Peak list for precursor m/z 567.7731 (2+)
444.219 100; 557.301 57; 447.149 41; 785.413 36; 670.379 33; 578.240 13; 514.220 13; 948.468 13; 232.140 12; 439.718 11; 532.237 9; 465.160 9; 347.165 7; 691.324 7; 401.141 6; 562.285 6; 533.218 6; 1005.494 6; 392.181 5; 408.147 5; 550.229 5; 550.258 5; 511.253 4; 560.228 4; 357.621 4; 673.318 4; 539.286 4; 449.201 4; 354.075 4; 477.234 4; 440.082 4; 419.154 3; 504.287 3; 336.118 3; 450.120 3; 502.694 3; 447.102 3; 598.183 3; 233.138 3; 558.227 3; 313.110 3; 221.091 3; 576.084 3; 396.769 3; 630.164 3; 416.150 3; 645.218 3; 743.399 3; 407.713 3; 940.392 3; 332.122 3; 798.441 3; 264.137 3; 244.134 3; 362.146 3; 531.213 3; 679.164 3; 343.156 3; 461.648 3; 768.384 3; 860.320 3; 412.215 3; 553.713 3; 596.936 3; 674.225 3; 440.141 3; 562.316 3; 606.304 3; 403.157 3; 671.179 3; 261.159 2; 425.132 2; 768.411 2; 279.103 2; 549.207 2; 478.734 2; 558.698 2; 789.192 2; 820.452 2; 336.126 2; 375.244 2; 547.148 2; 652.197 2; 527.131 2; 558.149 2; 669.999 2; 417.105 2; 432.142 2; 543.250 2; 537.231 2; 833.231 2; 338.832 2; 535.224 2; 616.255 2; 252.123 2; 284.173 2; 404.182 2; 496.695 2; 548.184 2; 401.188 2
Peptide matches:
1) EGYDLLPDGR: 99%
Theoretical neutral mass: 1133.5353 Da | Bond coverage: 8 of 9 | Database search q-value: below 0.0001 | Species: Bos taurus | Neutral mass: 1133.532 Da | Order not shown by the fragments: G9-R10
Interpreted peaks: 221.091 (internal GY); 232.140 (y2); 332.122 (b3-H2O); 336.118 (internal GYD); 347.165 (y3); 392.181 (internal YDL); 444.219 (y4); 447.149 (b4-H2O); 449.201 (internal GYDL); 465.160 (b4); 539.286 (y5-H2O); 557.301 (y5); 560.228 (b5-H2O); 578.240 (b5); 670.379 (y6); 673.318 (b6-H2O); 691.324 (b6); 768.384 (y7-NH3); 785.413 (y7); 948.468 (y8); 1005.494 (y9)

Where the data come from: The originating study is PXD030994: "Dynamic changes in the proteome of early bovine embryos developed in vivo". The sample was prepared from Bos taurus. Digestion: trypsin. Data acquired on timsTOF Pro.